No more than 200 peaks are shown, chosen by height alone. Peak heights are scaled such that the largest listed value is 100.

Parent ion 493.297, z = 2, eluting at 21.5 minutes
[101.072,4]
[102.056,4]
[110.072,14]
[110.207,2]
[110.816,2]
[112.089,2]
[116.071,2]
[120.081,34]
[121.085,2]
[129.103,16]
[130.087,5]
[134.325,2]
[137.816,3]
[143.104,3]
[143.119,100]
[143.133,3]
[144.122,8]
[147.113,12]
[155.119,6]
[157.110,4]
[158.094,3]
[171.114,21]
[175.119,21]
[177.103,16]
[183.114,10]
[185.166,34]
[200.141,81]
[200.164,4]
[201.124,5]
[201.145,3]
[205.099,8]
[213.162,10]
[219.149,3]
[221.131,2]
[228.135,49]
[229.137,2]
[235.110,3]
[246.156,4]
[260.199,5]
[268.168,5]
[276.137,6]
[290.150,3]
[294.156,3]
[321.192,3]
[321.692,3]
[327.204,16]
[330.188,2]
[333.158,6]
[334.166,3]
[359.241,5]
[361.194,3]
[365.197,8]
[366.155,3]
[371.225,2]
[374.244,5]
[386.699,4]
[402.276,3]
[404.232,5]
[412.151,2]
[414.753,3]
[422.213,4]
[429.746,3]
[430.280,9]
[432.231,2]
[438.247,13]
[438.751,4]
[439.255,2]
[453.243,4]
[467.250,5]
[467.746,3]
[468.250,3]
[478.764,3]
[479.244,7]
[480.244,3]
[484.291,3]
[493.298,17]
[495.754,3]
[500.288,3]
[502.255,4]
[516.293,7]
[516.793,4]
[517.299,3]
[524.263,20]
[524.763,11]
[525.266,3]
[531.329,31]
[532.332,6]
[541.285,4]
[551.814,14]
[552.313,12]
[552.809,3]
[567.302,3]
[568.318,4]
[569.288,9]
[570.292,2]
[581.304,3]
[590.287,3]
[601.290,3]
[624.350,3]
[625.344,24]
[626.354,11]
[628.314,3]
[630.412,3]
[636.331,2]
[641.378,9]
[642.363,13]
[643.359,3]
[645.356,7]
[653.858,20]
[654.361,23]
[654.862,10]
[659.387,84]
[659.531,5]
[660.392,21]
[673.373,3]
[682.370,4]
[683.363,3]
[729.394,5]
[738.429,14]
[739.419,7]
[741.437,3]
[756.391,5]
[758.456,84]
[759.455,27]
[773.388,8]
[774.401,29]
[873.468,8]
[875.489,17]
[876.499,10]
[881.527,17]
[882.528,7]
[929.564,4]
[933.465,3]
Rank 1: NLVQTALAR
Match confidence: 99%
PTMs: none | Formula: C42H76N14O13 | Theoretical neutral mass: 984.5716 Da | Bond coverage: 7 of 8 | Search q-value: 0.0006 | Protein match: G5 domain protein (DEACI_3473, A0A8S0WI00) | Residues: 174-182 | Taxon: Acididesulfobacillus acetoxydans
Ions assigned: imm(Q) (101.072), imm(R-17) (112.089), y1-18 (157.110), y1-17 (158.094), y1 (175.119), a2 (200.141), a2 13C (201.145), b2 (228.135), b2 13C (229.137), y2 (246.156), y6-18^2+ (321.192), y6-18^2+ 13C (321.692), b3 (327.204), y3 (359.241), y4 (430.280), precursor-18^2+ (484.291), precursor^2+ (493.298), y5 (531.329), y5 13C (532.332), y6-18 (641.378), y6-17 (642.363), y6 (659.387), y6 13C (660.392), y7-17 (741.437), y7 (758.456), y7 13C (759.455)
Probably mixed in: GLGFAGVHIGGHNIK (3+, m/z 492.94): y1 (147.113), b2 (171.114), y2 (260.199), y3 (374.244), y6 (625.344), y7 (738.429), y8 (875.489)

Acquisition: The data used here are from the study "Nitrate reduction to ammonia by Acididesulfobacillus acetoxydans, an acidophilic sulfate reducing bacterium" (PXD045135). Sample organism: Acididesulfobacillus acetoxydans. Sample details: strain: DSM 29876; material: cells; medium: anoxic basal medium with glycerol and yeast extract; time: mid-exponential phase; treatment: nitrate as electron acceptor (20 mM nitrate). Proteins were digested with trypsin. Instrument: Orbitrap Exploris 480; fragmentation: HCD.